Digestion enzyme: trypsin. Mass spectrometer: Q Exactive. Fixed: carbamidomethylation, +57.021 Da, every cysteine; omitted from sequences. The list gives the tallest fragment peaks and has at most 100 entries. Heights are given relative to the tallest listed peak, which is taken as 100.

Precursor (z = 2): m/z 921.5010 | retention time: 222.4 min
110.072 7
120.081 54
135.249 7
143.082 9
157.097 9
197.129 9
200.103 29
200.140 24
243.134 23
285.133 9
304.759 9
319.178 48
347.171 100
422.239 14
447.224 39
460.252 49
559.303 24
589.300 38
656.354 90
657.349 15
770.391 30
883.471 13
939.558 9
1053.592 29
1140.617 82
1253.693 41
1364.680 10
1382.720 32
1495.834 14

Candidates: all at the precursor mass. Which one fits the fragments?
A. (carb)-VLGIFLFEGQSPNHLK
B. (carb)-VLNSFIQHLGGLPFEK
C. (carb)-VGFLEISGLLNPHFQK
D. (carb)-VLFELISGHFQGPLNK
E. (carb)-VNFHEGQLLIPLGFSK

Pick C, (carb)-VGFLEISGLLNPHFQK. b and y ions matched: 1 for A, 1 for B, 15 for C, 1 for D and 1 for E.

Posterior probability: 90%
Identified fragments: y(3) (422.239), y(4) (559.303), y(5) (656.354), y(6) (770.391), y(7) (883.471), y(9) (1053.592), y(10) (1140.617), y(11) (1253.693), y(12) (1382.720), y(13) (1495.834), b(1) (143.082), b(2) (200.103), b(3) (347.171), b(4) (460.252), b(5) (589.300), a(3) (319.178), int LE (243.134), int HF (285.133), int GFLE (447.224), imm H (110.072), imm F (120.081)